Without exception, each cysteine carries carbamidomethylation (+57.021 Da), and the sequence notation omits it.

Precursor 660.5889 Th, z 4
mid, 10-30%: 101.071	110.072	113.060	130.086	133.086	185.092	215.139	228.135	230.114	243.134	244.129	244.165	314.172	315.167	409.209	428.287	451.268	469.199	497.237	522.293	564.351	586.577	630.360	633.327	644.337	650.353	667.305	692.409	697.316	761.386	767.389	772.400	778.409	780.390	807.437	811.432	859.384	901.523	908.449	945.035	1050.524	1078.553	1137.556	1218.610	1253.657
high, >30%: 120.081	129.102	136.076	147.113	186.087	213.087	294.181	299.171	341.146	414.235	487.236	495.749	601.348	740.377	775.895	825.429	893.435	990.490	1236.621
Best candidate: LSLHLQDQDSVKDAVPDQQLDFK
Estimated confidence: 99%
Modified residues: none
Formula: C115H183N31O40
Monoisotopic mass: 2638.3239 Da
Precursor mass error: +1.0 ppm
Intensity explained: 70%
Cleavages seen: 17 of 22
Protein match: Putative ATP-dependent RNA helicase DHX57 (DHX57, Q6P158)
Protein's organism: Homo sapiens
Stretches of unproven order: L1-H4, Q8-D9, K12-D13
Ions assigned: Q immonium (101.071), H immonium (110.072), F immonium (120.081), y1-H2O (129.102), y1-NH3 (130.086), y1 (147.113), internal PD-CO (185.092), internal PD (213.087), internal KD (244.129), y2 (294.181), internal KDA (315.167), internal PDQ (341.146), y3 (409.209), internal VKDA (414.235), b4 (451.268), y8-NH3++ (487.236), y8++ (495.749), y4 (522.293), b5 (564.351), y5-NH3 (633.327), y5 (650.353), b6 (692.409), internal PDQQLD (697.316), b13++ (740.377), y6-NH3 (761.386), b14-NH3++ (767.389), b14++ (775.895), y6 (778.409), b7 (807.437), b15++ (825.429), y7 (893.435), y16-NH3++ (908.449), y8 (990.490), b9 (1050.524), b10 (1137.556), b11-H2O (1218.610), b11 (1236.621)

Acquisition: Sample source (organism): Homo sapiens. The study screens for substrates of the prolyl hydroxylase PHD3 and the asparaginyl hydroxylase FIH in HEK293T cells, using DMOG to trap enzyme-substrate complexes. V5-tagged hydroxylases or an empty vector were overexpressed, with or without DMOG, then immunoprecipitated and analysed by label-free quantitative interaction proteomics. The sample: strain: HEK293T; medium: DMEM with 10% fetal calf serum and 2 mM glutamine; method: Q Exactive, HCD, label-free. The peptides come from proteins digested with trypsin. The fragmentation method was HCD.